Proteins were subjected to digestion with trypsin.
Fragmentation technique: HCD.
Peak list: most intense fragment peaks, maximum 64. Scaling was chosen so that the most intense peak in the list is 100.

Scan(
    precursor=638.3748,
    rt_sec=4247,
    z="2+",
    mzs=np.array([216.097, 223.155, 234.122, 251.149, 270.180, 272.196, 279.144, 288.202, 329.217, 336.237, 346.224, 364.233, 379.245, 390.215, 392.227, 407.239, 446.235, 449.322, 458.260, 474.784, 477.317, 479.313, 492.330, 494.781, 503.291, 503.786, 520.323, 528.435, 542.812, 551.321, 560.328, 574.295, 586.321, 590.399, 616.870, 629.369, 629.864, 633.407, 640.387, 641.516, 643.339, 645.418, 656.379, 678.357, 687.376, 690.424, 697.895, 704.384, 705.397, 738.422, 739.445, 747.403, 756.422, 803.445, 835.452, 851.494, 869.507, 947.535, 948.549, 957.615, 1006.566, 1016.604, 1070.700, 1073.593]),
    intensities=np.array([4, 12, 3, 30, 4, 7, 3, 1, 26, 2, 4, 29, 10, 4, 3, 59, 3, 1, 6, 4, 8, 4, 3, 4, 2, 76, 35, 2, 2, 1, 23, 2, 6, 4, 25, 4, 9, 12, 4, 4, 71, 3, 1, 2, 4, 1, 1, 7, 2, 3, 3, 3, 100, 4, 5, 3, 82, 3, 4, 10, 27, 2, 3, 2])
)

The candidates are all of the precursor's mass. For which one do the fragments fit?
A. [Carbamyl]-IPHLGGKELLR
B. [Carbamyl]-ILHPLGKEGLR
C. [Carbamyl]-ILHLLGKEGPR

C. A count of matched b and y ions gives 4 for A, 9 for B and 12 for C.

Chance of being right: 0.90
Ions assigned:
internal LH-CO 223.16
internal LH 251.15
b2 270.18
internal LHL 364.23
a3 379.25
b3 407.24
y9-H2O++ 494.78
y9++ 503.79
b4 520.32
b10-NH3++ 542.81
b10++ 551.32
y10++ 560.33
y5 586.32
prec-H2O++ 629.37
prec-NH3++ 629.86
b5 633.41
y6 643.34
b6 690.42
y7-H2O 738.42
y7 756.42
y8-H2O 851.49
y8 869.51
y9 1006.57